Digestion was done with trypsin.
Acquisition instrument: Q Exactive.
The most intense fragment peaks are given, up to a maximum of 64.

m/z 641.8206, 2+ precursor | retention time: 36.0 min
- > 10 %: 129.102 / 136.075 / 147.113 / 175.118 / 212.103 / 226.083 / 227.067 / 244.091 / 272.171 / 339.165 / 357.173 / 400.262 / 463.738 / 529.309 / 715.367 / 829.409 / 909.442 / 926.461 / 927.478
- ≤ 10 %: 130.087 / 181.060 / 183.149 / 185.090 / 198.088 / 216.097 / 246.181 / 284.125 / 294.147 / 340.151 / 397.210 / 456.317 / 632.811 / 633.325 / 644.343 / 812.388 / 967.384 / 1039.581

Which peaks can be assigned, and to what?
y1 +R at 175.118; y2 +P at 272.171; y3 +K at 400.262; y4 +E at 529.309; y5 +D at 644.343; y6 +A at 715.367; y7 +N at 829.409; y8 +P at 926.461; y8++ at 463.738; b2 +QD at 244.091; b3 +L at 357.173; y7-NH3 at 812.388; y8-NH3 at 909.442; b2-H2O at 226.083; b2-NH3 at 227.067; b3-H2O at 339.165; b3-NH3 at 340.151; a2 at 216.097; precursor-H2O++ at 632.811; int PN at 212.103

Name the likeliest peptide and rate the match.
QDLPNADEKPR (99%)